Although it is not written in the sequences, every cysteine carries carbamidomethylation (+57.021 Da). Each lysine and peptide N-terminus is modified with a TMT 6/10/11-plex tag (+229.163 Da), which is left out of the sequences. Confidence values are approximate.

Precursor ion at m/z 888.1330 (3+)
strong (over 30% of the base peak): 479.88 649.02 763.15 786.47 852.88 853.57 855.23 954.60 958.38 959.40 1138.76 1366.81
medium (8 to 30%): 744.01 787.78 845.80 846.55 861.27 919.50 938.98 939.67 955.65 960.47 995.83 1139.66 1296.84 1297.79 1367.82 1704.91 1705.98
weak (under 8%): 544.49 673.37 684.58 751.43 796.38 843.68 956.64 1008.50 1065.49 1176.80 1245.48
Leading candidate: AGSVELPAPSPMPQLPPDTLEMR, 0.90
Modified residues: only the fixed ones | Formula: C114[13C]4H193N28[15N]O36S2 | Intensity explained: 80% | Taxon: Homo sapiens | Precursor neutral mass: 2661.377 Da | Residues the ladder does not order: A1-V4, P7-A8, P9-S10, P11-M12, P13-Q14, P17-R23
Ions assigned: {"479.88": "y8++", "544.49": "b4", "649.02": "y11++", "673.37": "b5", "763.15": "y13++", "786.47": "b6", "787.78": "b14-H2O++", "796.38": "b14++", "845.80": "y15-H2O++", "852.88": "b15++", "855.23": "y15++", "861.27": "y7", "938.98": "y17++", "954.60": "b8", "955.65": "b8 isotope", "958.38": "y8", "959.40": "y8 isotope", "995.83": "y18++", "1138.76": "b10", "1139.66": "b10 isotope", "1296.84": "y11", "1297.79": "y11 isotope", "1366.81": "b12", "1367.82": "b12 isotope", "1704.91": "b15", "1705.98": "b15 isotope"}

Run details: Sample origin: Homo sapiens. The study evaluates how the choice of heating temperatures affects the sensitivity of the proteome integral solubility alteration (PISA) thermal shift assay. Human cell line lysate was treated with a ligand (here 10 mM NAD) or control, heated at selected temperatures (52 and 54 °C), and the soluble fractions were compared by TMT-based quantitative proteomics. Conditions of this sample: material: cell line lysate. The sample was digested using trypsin. Spectra from Orbitrap Fusion, fragmentation method CID. Fragment m/z values are accurate only to about 0.5.